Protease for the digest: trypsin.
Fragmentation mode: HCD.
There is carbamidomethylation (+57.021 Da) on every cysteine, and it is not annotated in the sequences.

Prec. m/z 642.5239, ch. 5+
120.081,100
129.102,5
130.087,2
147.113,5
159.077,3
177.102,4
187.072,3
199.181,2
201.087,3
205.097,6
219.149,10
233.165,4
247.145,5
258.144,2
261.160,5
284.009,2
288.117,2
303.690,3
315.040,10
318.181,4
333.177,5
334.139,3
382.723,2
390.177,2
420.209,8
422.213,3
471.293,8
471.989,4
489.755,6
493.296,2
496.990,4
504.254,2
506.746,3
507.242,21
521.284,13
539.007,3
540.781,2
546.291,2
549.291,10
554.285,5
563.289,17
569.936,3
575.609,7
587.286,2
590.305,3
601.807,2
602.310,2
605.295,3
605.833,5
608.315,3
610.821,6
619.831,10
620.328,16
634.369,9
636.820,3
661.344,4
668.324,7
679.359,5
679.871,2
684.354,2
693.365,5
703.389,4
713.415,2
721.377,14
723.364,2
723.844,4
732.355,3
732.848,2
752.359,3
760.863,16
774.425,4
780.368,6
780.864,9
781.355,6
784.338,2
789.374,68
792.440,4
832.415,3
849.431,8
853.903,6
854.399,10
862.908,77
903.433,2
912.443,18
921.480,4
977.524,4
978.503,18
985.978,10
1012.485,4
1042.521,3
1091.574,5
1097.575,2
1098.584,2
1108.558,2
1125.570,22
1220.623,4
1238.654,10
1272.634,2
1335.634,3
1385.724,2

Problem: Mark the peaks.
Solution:
147.11,y1
333.18,y3
420.21,y4
507.24,y5
620.33,y6
721.38,y7
849.43,y8
977.52,y9
1091.57,y10
546.29,y10(2+)
1220.62,y11
1335.63,y12
668.32,y12(2+)
732.36,y13(2+)
760.86,y14(2+)
789.37,y15(2+)
862.91,y16(2+)
575.61,y16(3+)
912.44,y17(2+)
985.98,y18(2+)
1042.52,y19(2+)
422.21,b4
521.28,b5
634.37,b6
792.44,b8
921.48,b9
978.50,b10
489.76,b10(2+)
1125.57,b11
563.29,b11(2+)
1238.65,b12
619.83,b12(2+)
1385.72,b13
693.37,b13(2+)
129.10,y1-H2O
130.09,y1-NH3
258.14,y2-H2O
602.31,y6-H2O
601.81,y11-H2O(2+)
723.84,y13-NH3(2+)
780.37,y15-H2O(2+)
780.86,y15-NH3(2+)
853.90,y16-H2O(2+)
854.40,y16-NH3(2+)
903.43,y17-H2O(2+)
504.25,b5-NH3
703.39,b7-H2O
774.43,b8-H2O
554.29,b11-H2O(2+)
684.35,b13-H2O(2+)
1097.58,a11
159.08,int SA
177.10,int GF-CO
187.07,int EG
201.09,int AE
205.10,int GF
219.15,int FV-CO
233.17,int FL-CO
247.15,int FV
261.16,int FL
288.12,int SAE
318.18,int GFL
334.14,int EGF
390.18,int FGGQ
471.29,int KQTL
120.08,imm F
1098.58,a11 isotope

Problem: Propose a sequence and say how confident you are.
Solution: INHGVLSAEGFLFVFGGQDENKQTLSSGEK
Chance of being right: 99%
Also possible: -

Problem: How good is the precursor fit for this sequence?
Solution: The mass error is -0.2 ppm, as the calculated m/z is 642.5240.